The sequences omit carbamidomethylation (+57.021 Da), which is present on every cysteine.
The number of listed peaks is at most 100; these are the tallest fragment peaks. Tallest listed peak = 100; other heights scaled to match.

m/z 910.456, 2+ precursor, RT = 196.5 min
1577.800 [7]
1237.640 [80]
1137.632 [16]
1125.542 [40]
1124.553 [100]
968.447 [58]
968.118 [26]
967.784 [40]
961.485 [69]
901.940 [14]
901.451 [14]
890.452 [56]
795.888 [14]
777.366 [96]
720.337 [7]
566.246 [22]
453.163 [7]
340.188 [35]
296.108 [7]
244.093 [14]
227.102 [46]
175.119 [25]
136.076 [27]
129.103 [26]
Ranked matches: {"QDPEILYALGSQMAQR": 0.99}
PTMs: none
Formula: C78H126N22O26S
Calculated mass: 1818.8934 Da
Backbone bonds with an ion: 7 of 15
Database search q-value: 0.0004
Protein: DNA-binding transcriptional dual regulator (crp, Q88QR4)
Neutral mass: 1818.897 Da
Order not fixed by the main ion series: Q1-D2, P3-I5, G10-Q15
Peak labels: y1 = 175.12, y7 = 777.37, y8 = 890.45, y9 = 961.49, y10 = 1124.55, y11 = 1237.64, b2 = 244.09, b4-NH3 = 453.16, b5-NH3 = 566.25, precursor-H2O++ = 901.45, precursor-NH3++ = 901.94, int(PE) = 227.10, int(PEI) = 340.19, Y immonium = 136.08

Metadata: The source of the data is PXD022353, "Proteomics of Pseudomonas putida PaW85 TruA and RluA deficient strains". The sample derives from Pseudomonas putida KT2440. Sample conditions: strain: PaW85 (KT2440 isogenic); material: whole cells; genotype: truA deletion; medium: M9 glucose + casamino acids; time: mid-log phase. Digestion protease: trypsin. The instrument in this experiment was LTQ Orbitrap XL.